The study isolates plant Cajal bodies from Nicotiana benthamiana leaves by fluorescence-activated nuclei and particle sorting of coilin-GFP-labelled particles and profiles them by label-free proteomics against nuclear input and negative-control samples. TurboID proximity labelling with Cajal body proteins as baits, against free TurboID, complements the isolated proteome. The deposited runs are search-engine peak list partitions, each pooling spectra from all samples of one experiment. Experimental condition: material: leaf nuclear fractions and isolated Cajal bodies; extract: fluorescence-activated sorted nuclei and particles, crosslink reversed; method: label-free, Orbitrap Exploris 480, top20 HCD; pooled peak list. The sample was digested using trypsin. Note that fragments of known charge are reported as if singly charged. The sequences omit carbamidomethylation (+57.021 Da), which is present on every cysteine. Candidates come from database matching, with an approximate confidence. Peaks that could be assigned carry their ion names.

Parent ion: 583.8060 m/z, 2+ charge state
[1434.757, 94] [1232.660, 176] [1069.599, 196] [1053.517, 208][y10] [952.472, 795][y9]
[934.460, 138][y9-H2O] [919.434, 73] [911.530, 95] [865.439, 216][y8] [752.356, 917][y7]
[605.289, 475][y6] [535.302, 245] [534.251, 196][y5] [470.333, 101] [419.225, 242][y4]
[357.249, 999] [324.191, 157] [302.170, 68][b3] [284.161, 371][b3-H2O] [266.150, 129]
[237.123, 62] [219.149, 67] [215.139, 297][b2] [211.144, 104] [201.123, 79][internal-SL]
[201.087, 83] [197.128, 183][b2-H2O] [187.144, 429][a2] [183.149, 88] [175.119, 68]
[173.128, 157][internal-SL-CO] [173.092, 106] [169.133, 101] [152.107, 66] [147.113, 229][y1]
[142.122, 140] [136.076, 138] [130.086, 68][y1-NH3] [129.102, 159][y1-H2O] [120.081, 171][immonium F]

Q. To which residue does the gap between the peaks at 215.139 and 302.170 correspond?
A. The peaks are 87.031 apart, matching serine (S) with residue mass 87.032.

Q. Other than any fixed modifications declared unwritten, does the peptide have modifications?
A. Nope.

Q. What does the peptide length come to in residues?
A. Residue count: 11.

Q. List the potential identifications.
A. LTSLFADGNTK
Probability correct: 99%

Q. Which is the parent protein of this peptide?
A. Cleavage and polyadenylation specificity factor subunit 3-I-like (LOC104235738, A0A1U7XMY6, Nicotiana sylvestris), residues 420 to 430; number of other genes with the same peptide: 4.

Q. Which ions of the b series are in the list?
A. b2 and b3.